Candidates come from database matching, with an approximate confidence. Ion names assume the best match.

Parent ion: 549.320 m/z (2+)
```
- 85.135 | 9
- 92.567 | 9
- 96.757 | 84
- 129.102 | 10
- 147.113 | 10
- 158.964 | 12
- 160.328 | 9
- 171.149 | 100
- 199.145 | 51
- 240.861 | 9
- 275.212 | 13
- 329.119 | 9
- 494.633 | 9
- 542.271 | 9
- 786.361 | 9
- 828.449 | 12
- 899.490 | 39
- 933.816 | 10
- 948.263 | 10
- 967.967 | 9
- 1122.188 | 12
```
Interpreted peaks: 147.113 is y1, 275.212 is y2, 828.449 is y7, 899.490 is y8, 199.145 is b2, 129.102 is y1-H2O, 171.149 is a2
Rank 1: VVASTDIHKK
Confidence: 90%
Modified residues: none
Intensity explained: 53%
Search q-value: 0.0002
Protein match: EF-hand domain-containing protein (TRIADDRAFT_49810, B3RJK3)
Order not shown by the fragments: S4-H8

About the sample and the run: Material from Trichoplax sp. H2 was analysed. Sample conditions: material: whole animals. Digestion of the proteins employed trypsin. Instrument = Q Exactive; fragmentation = HCD.